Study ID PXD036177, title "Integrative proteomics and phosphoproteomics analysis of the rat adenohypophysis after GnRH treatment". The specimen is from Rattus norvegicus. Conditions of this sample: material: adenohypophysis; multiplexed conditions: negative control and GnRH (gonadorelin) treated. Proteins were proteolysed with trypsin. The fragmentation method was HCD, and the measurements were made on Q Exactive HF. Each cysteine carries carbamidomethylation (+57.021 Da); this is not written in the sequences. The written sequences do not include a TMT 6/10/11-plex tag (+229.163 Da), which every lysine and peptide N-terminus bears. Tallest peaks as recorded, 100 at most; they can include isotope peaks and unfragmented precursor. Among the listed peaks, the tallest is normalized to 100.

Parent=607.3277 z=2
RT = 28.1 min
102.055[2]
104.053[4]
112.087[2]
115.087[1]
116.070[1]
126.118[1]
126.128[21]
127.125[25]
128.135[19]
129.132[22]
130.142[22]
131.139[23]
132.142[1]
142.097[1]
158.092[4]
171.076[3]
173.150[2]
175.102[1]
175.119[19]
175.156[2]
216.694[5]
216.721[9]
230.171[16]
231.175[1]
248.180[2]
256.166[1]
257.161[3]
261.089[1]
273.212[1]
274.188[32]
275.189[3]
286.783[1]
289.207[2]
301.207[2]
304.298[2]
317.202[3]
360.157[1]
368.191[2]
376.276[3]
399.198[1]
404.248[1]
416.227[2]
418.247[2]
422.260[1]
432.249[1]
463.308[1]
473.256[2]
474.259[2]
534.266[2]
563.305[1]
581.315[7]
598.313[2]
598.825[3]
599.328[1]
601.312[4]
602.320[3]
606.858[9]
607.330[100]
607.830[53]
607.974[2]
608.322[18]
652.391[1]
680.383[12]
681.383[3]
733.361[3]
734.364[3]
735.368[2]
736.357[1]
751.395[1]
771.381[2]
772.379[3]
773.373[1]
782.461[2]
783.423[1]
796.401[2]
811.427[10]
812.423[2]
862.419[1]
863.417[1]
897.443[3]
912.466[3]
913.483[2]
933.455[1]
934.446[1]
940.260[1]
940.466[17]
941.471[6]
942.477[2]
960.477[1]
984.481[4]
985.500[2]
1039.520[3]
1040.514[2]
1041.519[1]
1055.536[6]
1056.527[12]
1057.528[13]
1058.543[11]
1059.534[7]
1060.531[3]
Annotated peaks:
m/z 102.06: immonium E
m/z 104.05: immonium M
m/z 112.09: immonium R-NH3
m/z 126.12: reporter
m/z 126.13: reporter
m/z 127.13: reporter
m/z 128.14: reporter
m/z 129.13: reporter
m/z 130.14: reporter
m/z 131.14: reporter
m/z 132.14: reporter isotope
m/z 158.09: y_1-NH3
m/z 175.12: y_1
m/z 230.17: tag ion
m/z 231.18: tag ion isotope
m/z 257.16: y_2-NH3
m/z 261.09: int ME
m/z 274.19: y_2
m/z 275.19: y_2 isotope
m/z 289.21: a_1
m/z 317.20: b_1
m/z 360.16: int VME
m/z 418.25: b_2
m/z 534.27: y_4
m/z 563.31: b_3-H2O
m/z 581.32: b_3
m/z 598.31: precursor-H2O 2+
m/z 607.33: precursor 2+
m/z 607.83: precursor 2+ isotope
m/z 652.39: a_4
m/z 680.38: b_4
m/z 681.38: b_4 isotope
m/z 783.42: a_5
m/z 796.40: y_6
m/z 811.43: b_5
m/z 812.42: b_5 isotope
m/z 897.44: y_7
m/z 912.47: a_6
m/z 940.47: b_6
m/z 941.47: b_6 isotope
m/z 942.48: b_6 2nd isotope
m/z 1039.52: b_7
m/z 1040.51: b_7 isotope
m/z 1041.52: b_7 2nd isotope
Assignment: STYVMEVR (prob. 99%)
Molecular formula: C50[13C]4H89N12[15N]O16S; Mass error: +2.7 ppm; Matched intensity: 73%; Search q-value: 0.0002; Source protein: Kinectin 1 (Ktn1, A0A8I6A4W2); Organism: Rattus norvegicus; Observed mass: 1212.641 Da; Order not shown by the fragments: none